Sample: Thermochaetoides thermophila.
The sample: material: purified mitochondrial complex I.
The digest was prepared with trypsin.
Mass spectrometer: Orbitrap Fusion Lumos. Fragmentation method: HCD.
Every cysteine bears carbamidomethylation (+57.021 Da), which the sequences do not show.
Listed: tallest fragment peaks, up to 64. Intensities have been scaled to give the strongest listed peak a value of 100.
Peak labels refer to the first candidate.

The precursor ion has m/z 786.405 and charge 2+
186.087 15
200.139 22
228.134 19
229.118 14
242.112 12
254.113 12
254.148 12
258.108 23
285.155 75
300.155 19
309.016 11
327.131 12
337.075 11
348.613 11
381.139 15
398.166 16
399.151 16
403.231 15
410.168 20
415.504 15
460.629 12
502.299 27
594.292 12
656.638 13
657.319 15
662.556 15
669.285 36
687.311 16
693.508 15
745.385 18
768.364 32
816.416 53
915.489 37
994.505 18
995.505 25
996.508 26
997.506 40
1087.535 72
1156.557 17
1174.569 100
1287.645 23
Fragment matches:
403.231 → y3+ +VER
502.299 → y4+ +V
745.385 → y6+ +QD
816.416 → y7+ +A
915.489 → y8+ +V
1087.535 → y10+ +GD
1174.569 → y11+ +S
1287.645 → y12+ +L
285.155 → b3+ +VAN
657.319 → b7+
1156.557 → y11-H2O+
186.087 → int. AN
200.139 → int. NL-CO
228.134 → int. NL
229.118 → int. VE
Candidate peptides:
1. VANLSGDVAQDVVER (very high)
Modifications: none | Share of listed intensity explained: 53% | Bond coverage: 8 of 14 | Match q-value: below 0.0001 | From protein: Uncharacterized protein (CTHT_0040010, G0S8Q9) | Protein positions: 176-190